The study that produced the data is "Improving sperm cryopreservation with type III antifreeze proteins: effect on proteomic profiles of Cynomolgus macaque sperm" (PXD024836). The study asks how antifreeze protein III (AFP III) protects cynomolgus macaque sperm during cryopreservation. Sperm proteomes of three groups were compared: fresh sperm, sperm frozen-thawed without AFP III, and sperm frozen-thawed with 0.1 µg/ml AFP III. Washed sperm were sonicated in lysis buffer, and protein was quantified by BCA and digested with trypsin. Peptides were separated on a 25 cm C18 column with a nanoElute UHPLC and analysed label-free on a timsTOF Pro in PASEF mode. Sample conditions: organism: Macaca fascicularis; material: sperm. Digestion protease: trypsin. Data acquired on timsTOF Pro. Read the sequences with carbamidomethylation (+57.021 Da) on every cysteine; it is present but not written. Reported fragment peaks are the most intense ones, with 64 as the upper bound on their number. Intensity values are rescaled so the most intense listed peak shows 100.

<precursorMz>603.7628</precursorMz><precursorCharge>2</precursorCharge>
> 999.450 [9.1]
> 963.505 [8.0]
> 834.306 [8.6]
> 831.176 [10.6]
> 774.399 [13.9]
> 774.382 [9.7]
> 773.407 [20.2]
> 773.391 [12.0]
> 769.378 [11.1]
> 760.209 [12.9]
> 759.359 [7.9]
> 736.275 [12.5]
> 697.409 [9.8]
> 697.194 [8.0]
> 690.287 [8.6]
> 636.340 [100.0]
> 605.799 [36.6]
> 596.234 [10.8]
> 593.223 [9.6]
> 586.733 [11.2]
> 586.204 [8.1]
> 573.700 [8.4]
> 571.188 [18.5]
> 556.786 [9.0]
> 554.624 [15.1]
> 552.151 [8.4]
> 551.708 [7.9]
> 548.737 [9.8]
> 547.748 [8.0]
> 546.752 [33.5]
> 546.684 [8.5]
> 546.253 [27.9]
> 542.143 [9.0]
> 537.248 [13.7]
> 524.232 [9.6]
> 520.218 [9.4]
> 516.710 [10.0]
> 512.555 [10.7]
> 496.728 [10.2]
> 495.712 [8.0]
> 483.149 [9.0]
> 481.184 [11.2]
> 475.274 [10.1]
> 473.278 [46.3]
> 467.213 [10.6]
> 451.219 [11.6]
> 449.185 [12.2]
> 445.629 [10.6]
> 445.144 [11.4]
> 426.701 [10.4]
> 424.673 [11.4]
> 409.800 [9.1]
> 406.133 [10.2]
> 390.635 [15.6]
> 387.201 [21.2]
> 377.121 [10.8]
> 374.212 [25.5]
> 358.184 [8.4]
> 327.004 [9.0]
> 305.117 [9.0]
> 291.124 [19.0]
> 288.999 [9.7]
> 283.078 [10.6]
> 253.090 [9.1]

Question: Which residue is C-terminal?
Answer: The residue is arginine (R).

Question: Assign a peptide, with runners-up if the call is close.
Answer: DTGCHYVGAAR
Posterior probability: 0.99

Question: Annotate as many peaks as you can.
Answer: 374.212 y(4), 473.278 y(5), 636.340 y(6), 773.407 y(7), 387.201 y(7)(2+), 467.213 y(8)(2+), 546.253 y(10)(2+), 571.188 b(5), 516.710 b(10)(2+), 537.248 y(10)-H2O(2+), 546.752 y(10)(2+) M+1